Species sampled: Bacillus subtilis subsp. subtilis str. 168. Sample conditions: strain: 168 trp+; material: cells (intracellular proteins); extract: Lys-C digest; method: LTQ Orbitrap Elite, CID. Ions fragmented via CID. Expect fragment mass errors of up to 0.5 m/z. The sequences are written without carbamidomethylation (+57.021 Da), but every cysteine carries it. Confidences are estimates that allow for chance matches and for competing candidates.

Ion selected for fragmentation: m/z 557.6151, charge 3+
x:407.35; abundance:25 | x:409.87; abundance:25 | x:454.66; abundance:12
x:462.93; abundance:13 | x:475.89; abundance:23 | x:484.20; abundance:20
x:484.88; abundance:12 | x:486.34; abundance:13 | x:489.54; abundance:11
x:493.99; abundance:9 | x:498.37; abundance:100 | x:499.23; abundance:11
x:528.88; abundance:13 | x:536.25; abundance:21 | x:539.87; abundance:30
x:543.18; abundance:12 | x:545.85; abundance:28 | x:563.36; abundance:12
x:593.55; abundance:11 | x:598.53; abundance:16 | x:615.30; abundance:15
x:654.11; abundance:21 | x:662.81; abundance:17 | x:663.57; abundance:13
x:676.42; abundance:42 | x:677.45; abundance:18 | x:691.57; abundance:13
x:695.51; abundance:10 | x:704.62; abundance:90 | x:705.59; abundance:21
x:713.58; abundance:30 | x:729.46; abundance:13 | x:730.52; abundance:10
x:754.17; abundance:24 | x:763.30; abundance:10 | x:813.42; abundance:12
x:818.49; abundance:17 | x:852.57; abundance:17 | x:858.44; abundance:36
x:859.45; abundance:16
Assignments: 407.35 y7(2+), 486.34 b4, 498.37 b8(2+), 528.88 y9(2+), 563.36 y5, 593.55 y10(2+), 598.53 b10(2+), 615.30 b5, 662.81 b11(2+), 676.42 y6, 677.45 y6 13C, 713.58 b12(2+), 729.46 b6, 813.42 y7, 858.44 b7, 859.45 b7 13C
Possible peptides: {"RTVEENEHISETVK": 0.99}
Modifications: none | Monoisotopic mass: 1669.8271 Da | Error: -2.2 ppm | Intensity explained: 45% | Backbone bonds with an ion: 9 of 13 | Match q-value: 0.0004 | Organism: Bacillus subtilis | Precursor neutral mass: 1669.823 Da